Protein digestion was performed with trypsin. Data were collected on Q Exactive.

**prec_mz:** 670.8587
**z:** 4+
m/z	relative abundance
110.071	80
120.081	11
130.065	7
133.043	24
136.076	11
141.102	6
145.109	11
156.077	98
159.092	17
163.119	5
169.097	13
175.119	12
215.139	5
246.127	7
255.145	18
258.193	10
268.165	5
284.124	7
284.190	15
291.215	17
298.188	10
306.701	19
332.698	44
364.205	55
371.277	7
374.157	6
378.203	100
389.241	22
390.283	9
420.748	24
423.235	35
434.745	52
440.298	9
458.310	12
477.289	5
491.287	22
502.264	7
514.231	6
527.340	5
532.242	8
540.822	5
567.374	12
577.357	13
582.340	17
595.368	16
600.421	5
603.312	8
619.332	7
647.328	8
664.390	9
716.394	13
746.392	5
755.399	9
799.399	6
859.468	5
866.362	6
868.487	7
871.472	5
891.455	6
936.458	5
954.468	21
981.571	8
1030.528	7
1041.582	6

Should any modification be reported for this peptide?
Yes, it bears an iTRAQ 4-plex tag on the N-terminus and carbamidomethylation on C5.

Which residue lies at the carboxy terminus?
Histidine, written H.

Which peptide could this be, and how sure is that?
1. [+144.1021]-LLSHC[+57.0215]LLVTLASHHPADFTPAVH (prob. 0.99)

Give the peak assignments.
  156.077 y_1 +H
  255.145 y_2 +V
  423.235 y_4 +PA
  954.468 y_9
  258.193 b_1 +[+144.1021]-L
  371.277 b_2 +L
  458.310 b_3 +S
  595.368 b_4 +H
  298.188 b_4^2+
  755.399 b_5 +C[+57.0215]
  378.203 b_5^2+
  868.487 b_6 +L
  434.745 b_6^2+
  981.571 b_7 +L
  491.287 b_7^2+
  540.822 b_8^2+ +V
  936.458 y_9-H2O
  440.298 b_3-H2O
  577.357 b_4-H2O
  582.340 b_9-H2O^2+
  567.374 a_4
  141.102 PA-CO internal
  169.097 PA internal
  215.139 TL internal
  268.165 PAV internal
  284.124 PAD internal
  532.242 PADFT internal
  110.071 immonium H
  120.081 immonium F
  133.043 immonium C(cam)
  145.109 cleaved tag

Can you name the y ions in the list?
y1, y2, y4 and y9.

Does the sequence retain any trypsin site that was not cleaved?
Missed cleavages: none.